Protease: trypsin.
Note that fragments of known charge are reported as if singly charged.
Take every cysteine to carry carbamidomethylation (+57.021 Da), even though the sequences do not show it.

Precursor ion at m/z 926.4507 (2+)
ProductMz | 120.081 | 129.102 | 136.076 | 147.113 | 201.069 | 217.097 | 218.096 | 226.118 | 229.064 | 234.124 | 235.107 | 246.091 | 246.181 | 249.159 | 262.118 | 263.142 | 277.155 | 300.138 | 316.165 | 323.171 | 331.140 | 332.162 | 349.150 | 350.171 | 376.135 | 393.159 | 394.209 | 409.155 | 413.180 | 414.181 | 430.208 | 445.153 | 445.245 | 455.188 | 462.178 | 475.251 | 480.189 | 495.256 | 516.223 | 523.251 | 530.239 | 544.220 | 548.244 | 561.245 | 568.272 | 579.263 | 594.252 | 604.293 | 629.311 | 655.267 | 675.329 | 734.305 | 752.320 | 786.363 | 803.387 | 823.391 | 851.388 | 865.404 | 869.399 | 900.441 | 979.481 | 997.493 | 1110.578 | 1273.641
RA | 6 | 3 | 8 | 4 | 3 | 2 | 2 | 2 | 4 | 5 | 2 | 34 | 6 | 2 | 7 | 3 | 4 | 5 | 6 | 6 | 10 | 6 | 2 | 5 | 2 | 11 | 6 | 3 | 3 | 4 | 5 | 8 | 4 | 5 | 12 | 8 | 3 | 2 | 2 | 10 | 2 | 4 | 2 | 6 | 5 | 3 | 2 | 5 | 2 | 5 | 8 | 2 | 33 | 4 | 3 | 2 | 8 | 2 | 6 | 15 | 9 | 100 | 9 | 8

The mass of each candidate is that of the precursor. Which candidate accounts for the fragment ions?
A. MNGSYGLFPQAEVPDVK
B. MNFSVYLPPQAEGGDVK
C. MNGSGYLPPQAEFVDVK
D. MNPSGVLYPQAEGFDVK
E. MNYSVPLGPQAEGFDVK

B.

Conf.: 99%
Assigned peaks: 120.081 (imm F), 129.102 (y1-H2O), 136.076 (imm Y), 147.113 (y1), 217.097 (internal FS-H2O), 218.096 (a2), 226.118 (internal PQ), 229.064 (b2-NH3), 234.124 (internal NF-CO), 235.107 (internal FS), 246.091 (b2), 246.181 (y2), 249.159 (internal YL-CO), 262.118 (internal NF), 277.155 (internal YL), 323.171 (internal PPQ), 331.140 (internal NFS-H2O), 332.162 (internal SVY-H2O), 349.150 (internal NFS), 350.171 (internal SVY), 376.135 (b3-NH3), 393.159 (b3), 394.209 (internal PPQA), 462.178 (b4-H2O), 475.251 (y5), 480.189 (b4), 523.251 (internal PPQAE), 561.245 (b5-H2O), 579.263 (b5), 604.293 (y6), 675.329 (y7), 786.363 (y8-NH3), 803.387 (y8), 900.441 (y9), 979.481 (y10-H2O), 997.493 (y10), 1110.578 (y11), 1273.641 (y12)